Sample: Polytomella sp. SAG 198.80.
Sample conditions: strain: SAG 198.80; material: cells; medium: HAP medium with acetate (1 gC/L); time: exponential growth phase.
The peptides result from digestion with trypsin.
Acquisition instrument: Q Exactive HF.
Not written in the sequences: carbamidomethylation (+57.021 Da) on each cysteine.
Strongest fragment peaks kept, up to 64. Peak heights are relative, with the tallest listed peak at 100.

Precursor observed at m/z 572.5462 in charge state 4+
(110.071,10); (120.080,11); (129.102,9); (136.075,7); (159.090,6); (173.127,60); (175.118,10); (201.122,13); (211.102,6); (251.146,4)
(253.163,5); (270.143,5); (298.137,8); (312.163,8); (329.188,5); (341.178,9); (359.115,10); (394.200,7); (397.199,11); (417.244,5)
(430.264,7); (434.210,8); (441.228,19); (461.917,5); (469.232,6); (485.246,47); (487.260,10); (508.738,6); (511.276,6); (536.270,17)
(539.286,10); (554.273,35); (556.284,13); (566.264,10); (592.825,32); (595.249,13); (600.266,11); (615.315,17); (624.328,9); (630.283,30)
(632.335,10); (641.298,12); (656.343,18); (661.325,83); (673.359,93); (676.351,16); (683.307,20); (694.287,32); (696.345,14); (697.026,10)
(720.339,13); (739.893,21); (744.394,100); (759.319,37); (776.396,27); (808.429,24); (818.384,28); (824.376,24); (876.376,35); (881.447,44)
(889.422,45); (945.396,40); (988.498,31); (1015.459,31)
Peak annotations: 175.118 (y1 +R), 329.188 (y3 +PG), 487.260 (y5 +GT), 673.359 (y7 +VS), 744.394 (y8 +A), 881.447 (y9 +H), 441.228 (y9^2), 739.893 (y15^2), 808.429 (y16^2 +H), 539.286 (y16^3), 615.315 (y18^3 +DI), 696.345 (y20^3 +NE), 201.122 (b2 +SL), 469.232 (b8^2), 312.163 (y3-NH3), 556.284 (y6-H2O), 656.343 (y7-NH3), 298.137 (b3-NH3), 173.127 (a2), 359.115 (internal NED), 110.071 (immonium H)
Proposed peptides:
1) SLNEDIHKLEAGVHAVSGTPGR	90%
PTMs: none
Chemical formula: C97H159N31O33
Monoisotopic mass: 2286.1717 Da
Precursor error: -7.0 ppm
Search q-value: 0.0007
Protein: RNA helicase (PPAR00522_LOCUS17444, A0A7S0VFM7)
Protein positions: 131-152